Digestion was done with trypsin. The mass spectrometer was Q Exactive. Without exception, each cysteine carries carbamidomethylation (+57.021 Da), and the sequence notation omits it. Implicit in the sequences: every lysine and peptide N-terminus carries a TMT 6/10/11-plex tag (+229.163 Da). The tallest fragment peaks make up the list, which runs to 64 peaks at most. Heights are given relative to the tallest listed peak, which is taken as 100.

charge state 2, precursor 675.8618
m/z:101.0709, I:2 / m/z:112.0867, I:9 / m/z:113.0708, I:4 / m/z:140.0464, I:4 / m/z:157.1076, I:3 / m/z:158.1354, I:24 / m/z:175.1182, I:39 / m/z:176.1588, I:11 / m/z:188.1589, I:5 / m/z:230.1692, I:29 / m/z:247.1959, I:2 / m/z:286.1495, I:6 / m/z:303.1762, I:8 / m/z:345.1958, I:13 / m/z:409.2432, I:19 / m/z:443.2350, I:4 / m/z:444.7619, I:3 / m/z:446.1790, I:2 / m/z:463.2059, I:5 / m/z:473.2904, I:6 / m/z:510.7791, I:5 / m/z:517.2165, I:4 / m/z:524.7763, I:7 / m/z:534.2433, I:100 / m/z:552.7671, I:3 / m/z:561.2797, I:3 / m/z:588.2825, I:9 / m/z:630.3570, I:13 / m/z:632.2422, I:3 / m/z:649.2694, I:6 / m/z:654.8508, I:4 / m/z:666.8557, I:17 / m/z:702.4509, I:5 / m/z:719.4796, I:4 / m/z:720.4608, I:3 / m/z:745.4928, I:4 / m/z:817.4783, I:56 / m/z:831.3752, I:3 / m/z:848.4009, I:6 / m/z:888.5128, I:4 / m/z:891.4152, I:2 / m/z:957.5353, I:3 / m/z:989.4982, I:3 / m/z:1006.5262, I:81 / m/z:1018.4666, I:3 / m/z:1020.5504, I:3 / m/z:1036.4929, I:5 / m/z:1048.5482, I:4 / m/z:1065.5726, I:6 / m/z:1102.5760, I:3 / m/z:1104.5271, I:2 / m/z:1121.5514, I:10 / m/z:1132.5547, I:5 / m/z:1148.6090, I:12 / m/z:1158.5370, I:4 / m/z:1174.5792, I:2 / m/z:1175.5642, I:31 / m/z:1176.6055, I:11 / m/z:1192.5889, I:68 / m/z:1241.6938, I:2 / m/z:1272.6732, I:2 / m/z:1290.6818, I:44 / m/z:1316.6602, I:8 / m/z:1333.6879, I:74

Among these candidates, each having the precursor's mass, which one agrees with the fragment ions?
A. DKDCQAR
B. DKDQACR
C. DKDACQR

Pick C, DKDACQR. The b and y ions that match come to 8 for A, 8 for B and 14 for C.

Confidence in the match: 99%
Fragment assignments: 101.0709 [imm. Q], 112.0867 [imm. R-NH3], 157.1076 [y1-H2O], 175.1182 [y1], 230.1692 [intact tag], 286.1495 [y2-NH3], 303.1762 [y2], 345.1958 [b1], 444.7619 [b4++], 446.1790 [y3-NH3], 463.2059 [y3], 473.2904 [KD internal], 517.2165 [y4-NH3], 524.7763 [b5++], 534.2433 [y4], 632.2422 [y5-NH3], 649.2694 [y5], 666.8557 [p-H2O++], 702.4509 [b2], 817.4783 [b3], 888.5128 [b4], 989.4982 [y6-NH3], 1006.5262 [y6], 1020.5504 [a5], 1048.5482 [b5], 1148.6090 [a6], 1176.6055 [b6]